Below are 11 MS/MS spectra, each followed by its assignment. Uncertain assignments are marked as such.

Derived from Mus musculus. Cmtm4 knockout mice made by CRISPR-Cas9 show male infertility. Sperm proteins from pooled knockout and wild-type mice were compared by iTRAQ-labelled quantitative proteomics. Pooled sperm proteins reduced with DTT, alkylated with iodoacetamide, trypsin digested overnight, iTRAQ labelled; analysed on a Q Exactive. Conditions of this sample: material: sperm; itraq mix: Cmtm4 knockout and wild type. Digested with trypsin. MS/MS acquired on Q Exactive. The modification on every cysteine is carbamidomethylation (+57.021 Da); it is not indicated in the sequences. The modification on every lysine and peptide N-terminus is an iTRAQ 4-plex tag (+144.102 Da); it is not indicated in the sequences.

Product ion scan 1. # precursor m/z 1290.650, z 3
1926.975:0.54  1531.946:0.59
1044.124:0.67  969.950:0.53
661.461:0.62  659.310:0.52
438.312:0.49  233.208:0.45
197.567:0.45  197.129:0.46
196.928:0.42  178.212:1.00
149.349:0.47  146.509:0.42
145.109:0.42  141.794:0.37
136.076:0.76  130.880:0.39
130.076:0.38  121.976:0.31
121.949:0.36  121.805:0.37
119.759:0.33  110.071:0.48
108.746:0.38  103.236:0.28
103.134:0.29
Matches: no reliable match

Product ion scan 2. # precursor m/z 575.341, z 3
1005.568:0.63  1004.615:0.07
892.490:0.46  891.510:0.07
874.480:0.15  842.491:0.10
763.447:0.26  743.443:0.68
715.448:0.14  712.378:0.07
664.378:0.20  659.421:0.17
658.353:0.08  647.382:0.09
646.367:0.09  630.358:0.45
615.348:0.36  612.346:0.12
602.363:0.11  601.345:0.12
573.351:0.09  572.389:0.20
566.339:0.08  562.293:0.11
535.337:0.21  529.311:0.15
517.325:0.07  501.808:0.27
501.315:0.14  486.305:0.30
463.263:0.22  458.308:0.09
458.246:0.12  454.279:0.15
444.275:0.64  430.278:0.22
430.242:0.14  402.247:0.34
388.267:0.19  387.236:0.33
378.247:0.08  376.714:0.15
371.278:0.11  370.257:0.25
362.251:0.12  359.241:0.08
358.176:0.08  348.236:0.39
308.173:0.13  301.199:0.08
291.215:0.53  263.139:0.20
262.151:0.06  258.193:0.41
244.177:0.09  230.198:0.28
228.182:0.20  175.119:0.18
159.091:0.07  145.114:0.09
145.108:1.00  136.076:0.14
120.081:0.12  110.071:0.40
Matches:
  LLSKEGPAHDPK, 55%
Fragment matches:
291.215	y1
388.267	y2
258.193	b1
371.278	b2
458.308	b3
430.278	b5^2
370.257	y2-18
602.363	b9-18^2
230.198	a1
110.071	H immonium
145.108	intact tag

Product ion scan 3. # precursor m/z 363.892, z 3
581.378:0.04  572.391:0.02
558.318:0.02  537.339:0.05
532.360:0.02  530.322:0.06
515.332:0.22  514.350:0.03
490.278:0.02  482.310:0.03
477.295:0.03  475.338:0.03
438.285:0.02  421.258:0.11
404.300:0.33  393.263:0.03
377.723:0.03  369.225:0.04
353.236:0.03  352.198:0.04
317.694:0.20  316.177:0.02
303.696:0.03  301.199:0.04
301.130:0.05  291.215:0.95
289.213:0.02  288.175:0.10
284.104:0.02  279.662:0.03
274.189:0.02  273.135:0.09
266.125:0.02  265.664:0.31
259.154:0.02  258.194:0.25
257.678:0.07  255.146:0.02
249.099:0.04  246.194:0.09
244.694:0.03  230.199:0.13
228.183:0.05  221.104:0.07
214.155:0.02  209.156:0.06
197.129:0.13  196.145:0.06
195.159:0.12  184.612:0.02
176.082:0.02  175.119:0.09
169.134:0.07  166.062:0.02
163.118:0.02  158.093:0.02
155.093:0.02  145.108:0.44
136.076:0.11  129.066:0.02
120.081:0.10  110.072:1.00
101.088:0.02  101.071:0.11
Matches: no confident match

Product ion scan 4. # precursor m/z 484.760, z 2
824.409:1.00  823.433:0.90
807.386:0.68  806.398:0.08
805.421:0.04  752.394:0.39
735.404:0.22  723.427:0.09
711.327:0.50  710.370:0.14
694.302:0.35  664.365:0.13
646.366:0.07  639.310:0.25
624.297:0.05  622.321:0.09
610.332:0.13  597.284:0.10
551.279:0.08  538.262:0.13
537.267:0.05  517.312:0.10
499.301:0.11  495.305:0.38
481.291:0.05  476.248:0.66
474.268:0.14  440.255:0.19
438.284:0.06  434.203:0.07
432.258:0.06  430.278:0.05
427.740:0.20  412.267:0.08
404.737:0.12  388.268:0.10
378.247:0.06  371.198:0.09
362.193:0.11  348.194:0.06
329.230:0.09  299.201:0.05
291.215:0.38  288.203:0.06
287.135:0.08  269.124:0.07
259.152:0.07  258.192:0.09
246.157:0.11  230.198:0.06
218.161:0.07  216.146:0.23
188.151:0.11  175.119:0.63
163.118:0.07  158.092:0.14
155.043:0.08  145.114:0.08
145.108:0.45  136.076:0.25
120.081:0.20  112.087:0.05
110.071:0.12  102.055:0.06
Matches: unknown

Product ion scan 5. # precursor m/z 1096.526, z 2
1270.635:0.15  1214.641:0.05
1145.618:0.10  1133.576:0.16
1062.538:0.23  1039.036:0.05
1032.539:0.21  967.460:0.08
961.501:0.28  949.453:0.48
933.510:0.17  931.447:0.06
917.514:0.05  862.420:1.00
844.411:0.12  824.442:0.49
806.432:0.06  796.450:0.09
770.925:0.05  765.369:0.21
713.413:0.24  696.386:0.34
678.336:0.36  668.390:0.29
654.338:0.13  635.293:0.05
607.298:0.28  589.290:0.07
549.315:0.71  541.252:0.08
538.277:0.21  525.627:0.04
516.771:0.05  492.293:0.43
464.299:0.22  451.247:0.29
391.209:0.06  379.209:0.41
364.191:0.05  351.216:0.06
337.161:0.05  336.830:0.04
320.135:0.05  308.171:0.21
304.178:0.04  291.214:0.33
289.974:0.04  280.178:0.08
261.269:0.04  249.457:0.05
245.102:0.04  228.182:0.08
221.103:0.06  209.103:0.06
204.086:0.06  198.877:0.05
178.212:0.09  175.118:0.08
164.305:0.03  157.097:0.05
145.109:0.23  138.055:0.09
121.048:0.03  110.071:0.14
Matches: unidentified

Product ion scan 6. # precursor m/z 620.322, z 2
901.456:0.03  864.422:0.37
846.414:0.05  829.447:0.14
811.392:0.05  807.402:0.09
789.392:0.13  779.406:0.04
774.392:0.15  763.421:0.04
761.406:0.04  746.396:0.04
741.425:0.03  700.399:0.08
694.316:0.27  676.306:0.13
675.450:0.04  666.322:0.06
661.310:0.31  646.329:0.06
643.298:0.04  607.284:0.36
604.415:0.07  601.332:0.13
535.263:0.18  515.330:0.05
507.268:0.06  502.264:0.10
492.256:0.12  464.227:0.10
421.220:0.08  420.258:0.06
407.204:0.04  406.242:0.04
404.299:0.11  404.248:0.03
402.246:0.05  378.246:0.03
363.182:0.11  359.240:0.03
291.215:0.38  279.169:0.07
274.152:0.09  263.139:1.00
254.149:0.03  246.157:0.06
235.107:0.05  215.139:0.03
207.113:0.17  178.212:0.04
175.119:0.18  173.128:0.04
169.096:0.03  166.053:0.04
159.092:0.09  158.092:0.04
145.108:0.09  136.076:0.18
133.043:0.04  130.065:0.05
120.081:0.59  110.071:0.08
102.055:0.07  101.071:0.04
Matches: unidentified

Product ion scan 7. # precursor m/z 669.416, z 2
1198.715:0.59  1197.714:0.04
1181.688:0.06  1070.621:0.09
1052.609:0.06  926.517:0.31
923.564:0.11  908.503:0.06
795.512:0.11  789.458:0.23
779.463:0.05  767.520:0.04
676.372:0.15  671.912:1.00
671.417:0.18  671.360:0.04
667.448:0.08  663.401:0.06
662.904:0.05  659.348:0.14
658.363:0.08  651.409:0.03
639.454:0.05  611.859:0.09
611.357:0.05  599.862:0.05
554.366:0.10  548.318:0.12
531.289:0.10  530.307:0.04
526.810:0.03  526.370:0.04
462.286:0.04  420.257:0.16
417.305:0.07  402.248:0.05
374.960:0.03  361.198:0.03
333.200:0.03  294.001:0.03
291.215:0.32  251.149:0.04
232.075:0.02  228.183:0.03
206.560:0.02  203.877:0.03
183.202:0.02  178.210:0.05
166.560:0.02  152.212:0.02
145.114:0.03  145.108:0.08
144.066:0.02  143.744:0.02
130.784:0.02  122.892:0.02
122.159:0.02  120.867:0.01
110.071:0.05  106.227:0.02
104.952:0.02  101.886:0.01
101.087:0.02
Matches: no reliable match

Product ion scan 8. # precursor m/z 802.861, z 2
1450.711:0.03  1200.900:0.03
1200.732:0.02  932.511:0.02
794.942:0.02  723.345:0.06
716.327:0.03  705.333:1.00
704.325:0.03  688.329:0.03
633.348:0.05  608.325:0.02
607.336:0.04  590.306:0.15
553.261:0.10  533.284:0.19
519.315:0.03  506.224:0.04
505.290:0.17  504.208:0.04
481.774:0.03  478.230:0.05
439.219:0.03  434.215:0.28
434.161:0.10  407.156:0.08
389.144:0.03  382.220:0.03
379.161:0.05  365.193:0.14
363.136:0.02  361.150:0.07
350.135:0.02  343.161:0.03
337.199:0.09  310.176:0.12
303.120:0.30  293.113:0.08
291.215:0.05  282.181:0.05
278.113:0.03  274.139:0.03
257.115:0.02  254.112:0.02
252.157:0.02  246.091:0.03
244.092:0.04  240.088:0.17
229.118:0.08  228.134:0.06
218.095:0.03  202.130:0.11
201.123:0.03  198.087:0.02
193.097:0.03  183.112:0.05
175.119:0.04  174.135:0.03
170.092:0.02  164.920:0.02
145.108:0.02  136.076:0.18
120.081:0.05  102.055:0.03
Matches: unknown

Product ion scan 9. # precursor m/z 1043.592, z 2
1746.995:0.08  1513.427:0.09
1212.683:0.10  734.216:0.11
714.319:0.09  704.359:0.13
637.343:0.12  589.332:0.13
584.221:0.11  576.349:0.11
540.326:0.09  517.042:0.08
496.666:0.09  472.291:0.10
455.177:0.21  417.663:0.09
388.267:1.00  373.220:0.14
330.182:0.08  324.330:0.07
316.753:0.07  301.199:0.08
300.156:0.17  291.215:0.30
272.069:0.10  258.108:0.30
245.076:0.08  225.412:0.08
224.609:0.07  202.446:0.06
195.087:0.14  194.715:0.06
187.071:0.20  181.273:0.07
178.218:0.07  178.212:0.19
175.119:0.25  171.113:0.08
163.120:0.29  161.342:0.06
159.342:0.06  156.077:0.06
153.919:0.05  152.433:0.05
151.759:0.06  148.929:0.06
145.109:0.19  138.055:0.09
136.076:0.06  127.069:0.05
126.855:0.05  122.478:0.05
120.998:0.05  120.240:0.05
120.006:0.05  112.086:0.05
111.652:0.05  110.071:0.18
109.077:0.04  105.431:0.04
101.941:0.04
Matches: not identified

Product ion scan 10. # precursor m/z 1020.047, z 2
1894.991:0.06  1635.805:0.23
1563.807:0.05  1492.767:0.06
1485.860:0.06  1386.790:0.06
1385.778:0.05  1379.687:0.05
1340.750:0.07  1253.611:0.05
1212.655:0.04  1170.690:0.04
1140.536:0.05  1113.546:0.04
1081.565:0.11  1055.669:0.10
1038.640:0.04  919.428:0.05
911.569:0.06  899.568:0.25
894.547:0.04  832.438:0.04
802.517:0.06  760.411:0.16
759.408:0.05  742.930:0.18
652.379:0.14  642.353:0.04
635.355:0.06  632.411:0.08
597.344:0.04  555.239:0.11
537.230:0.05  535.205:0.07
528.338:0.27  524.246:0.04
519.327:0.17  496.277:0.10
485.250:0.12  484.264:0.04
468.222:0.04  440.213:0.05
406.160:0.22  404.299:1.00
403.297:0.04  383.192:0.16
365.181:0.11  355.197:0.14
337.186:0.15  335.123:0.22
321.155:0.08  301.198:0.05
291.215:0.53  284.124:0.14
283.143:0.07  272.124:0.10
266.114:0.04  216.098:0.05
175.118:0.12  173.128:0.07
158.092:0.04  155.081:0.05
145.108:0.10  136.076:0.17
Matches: unassigned

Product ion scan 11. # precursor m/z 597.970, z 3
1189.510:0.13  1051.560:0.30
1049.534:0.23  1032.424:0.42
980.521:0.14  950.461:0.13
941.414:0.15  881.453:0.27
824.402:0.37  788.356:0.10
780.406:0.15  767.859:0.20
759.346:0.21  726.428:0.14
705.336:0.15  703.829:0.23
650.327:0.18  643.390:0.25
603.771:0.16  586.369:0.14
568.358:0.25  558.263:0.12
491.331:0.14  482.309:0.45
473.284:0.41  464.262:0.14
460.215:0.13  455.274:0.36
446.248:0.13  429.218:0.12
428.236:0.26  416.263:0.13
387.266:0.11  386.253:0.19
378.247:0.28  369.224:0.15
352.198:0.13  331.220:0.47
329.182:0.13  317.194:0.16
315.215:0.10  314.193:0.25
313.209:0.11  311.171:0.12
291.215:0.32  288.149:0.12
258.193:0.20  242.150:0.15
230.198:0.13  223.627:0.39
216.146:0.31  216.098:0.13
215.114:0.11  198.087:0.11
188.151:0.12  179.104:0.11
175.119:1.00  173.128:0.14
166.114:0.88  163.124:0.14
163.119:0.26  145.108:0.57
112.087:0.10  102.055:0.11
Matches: no peptide assigned